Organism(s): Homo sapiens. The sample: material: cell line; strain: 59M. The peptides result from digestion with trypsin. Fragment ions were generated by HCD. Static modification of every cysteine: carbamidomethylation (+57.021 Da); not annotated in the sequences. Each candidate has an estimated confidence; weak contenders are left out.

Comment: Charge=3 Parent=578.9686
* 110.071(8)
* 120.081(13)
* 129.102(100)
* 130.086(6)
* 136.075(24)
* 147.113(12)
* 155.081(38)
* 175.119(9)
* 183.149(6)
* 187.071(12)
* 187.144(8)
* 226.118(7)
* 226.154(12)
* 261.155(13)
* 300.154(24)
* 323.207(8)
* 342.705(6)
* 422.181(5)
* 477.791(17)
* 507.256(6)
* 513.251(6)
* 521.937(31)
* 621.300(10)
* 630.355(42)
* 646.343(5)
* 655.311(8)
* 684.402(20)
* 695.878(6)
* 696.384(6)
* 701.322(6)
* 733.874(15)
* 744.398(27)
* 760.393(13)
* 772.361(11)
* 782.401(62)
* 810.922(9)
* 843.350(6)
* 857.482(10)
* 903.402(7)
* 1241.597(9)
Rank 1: (carb)-KPPKPQLMANYYNK (99%)
Modifications: carbamylation on the N-terminus; Mass error: -4.8 ppm; Source protein: Eukaryotic translation initiation factor 3 subunit A (EIF3A, Q14152); Position in protein: 265-278; Organism: Homo sapiens; Residues whose order the peaks leave open: P3-K4, P5-L7, N10-Y12
Explained peaks: y1-H2O+ (129.102), y1-NH3+ (130.086), Imm-Y (136.075), y1+ (147.113), y2+ (261.155), int PPK (323.207), y13+++ (521.937), y10++ (621.300), y5+ (701.322), y12++ (733.874), y6+ (772.361), y13++ (782.401), y7+ (903.402), y10+ (1241.597)